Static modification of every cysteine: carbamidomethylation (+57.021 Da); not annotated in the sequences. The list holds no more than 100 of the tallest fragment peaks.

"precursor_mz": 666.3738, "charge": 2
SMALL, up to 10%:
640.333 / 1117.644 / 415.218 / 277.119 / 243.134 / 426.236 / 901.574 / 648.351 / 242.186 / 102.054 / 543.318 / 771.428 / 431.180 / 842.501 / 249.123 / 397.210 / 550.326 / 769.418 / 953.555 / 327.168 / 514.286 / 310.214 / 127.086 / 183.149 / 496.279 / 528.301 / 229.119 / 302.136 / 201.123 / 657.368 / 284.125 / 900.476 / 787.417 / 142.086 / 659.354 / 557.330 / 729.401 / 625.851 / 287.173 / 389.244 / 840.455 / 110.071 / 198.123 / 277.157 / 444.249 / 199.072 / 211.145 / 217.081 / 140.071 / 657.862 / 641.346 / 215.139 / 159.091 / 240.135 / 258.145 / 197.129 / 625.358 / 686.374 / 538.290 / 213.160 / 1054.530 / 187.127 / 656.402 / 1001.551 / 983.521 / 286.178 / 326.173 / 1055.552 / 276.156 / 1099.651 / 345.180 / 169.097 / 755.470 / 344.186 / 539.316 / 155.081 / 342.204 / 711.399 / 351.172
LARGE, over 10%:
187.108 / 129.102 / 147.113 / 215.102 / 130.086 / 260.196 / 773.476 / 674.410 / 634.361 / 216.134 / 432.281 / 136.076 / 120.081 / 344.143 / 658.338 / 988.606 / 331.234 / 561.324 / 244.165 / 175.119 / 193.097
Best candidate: DVESKVLETALK
Confidence: almost certain, 99%
Elemental formula: C58H102N14O21
Theoretical neutral mass: 1330.7344 Da
Precursor mass error: -1.0 ppm
Matched intensity: 69%
Measured neutral mass: 1330.733 Da
Order not shown by the fragments: D1-V2
Marked peaks: 187.108 = a2; 129.102 = y1-H2O; 147.113 = y1; 215.102 = b2; 130.086 = y1-NH3; 260.196 = y2; 773.476 = y7; 674.410 = y6; 216.134 = int SK; 432.281 = y4; 344.143 = b3; 658.338 = b6; 988.606 = y9; 331.234 = y3; 561.324 = y5; 640.333 = b6-H2O; 1117.644 = y10; 415.218 = int LETA; 243.134 = int LE; 901.574 = y8; 242.186 = y2-H2O; 102.054 = immonium E; 543.318 = y5-H2O; 771.428 = b7; 431.180 = b4; 550.326 = y10-H2O 2+; 229.119 = int VE; 302.136 = int ETA; 201.123 = int VE-CO; 657.368 = precursor-H2O 2+; 284.125 = int ETA-H2O; 900.476 = b8; 198.123 = int SK-H2O; 444.249 = int VESK; 199.072 = int ES-H2O; 217.081 = int ES; 657.862 = precursor-NH3 2+; 215.139 = int LE-CO; 213.160 = int VL; 1054.530 = b10-H2O; 656.402 = y6-H2O; 286.178 = int TAL; 1099.651 = y10-H2O; 755.470 = y7-H2O; 342.204 = int VLE

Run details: Peptides were fragmented with HCD. These are synthetic peptides, not a digest.